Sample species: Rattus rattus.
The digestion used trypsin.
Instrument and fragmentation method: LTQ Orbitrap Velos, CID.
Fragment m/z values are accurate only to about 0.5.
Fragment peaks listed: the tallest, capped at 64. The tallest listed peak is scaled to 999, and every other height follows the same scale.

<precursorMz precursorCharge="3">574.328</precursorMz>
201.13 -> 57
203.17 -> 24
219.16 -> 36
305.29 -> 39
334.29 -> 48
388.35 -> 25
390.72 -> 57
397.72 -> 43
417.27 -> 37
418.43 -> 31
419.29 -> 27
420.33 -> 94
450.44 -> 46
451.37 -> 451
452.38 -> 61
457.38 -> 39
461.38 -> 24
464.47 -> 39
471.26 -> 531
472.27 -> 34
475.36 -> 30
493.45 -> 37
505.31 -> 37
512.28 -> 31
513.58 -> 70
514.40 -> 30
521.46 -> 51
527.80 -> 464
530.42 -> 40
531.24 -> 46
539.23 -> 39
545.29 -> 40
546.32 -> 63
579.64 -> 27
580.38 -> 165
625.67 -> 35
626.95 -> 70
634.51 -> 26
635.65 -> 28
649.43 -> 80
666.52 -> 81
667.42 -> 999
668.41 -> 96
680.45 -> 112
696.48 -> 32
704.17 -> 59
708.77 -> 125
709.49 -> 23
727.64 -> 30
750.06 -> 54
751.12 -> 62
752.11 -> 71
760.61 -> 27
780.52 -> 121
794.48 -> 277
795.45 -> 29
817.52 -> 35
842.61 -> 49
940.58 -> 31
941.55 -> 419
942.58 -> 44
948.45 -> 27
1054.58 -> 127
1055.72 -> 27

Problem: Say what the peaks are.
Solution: b4++ at 397.72; b1 at 420.33; y1 at 451.37; y1 M+1 at 452.38; y5++ at 464.47; b5++ at 471.26; y6++ at 521.46; b6++ at 527.80; y2 at 580.38; y3-H2O at 649.43; y3 at 667.42; y3 M+1 at 668.41; b3 at 680.45; y4 at 780.52; b4 at 794.48; b4 M+1 at 795.45; b5 at 941.55; b5 M+1 at 942.58; b6 at 1054.58; b6 M+1 at 1055.72

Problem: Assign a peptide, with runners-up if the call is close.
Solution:
1. [iTRAQ8plex]-DFINFISEK[iTRAQ8plex] (99%)

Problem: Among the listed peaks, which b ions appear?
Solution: b1, b3, b4, b5 and b6.

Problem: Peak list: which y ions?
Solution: y1, y2, y3, y4, y5 and y6.